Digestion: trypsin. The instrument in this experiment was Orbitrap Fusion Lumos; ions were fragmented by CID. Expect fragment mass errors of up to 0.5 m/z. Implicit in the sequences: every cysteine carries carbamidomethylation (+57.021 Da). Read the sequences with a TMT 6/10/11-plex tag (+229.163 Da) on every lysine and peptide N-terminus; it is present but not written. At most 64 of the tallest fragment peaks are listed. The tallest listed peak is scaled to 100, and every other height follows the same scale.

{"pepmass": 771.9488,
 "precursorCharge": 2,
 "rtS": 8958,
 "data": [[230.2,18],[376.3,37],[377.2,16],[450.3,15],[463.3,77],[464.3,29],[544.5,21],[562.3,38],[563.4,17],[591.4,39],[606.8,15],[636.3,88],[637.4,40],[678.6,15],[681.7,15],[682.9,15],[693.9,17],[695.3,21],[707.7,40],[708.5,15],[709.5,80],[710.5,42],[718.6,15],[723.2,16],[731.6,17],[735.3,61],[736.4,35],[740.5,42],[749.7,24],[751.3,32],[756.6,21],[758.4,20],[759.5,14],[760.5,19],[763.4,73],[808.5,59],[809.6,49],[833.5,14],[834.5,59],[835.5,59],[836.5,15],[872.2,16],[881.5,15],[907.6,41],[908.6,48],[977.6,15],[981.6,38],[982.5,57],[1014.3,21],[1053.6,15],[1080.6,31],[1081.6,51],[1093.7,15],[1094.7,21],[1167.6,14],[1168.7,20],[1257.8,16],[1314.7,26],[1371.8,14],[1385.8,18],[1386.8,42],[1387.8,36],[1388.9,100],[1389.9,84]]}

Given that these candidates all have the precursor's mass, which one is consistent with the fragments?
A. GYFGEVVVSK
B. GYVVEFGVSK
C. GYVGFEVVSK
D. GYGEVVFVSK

D
Counting the matched b and y ions gives 9 for A, 8 for B, 9 for C and 14 for D.

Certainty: 99%
Peak annotations: y1 376.3 | b2 450.3 | y2 463.3 | y2 iso1 464.3 | y3 562.3 | y3 iso1 563.4 | b4 636.3 | b4 iso1 637.4 | y4 709.5 | y4 iso1 710.5 | b5 735.3 | b5 iso1 736.4 | parent-H2O(2+) 763.4 | y5 808.5 | b6 834.5 | y6 907.6 | b7 981.6 | b8 1080.6 | y8 1093.7 | b9 1167.6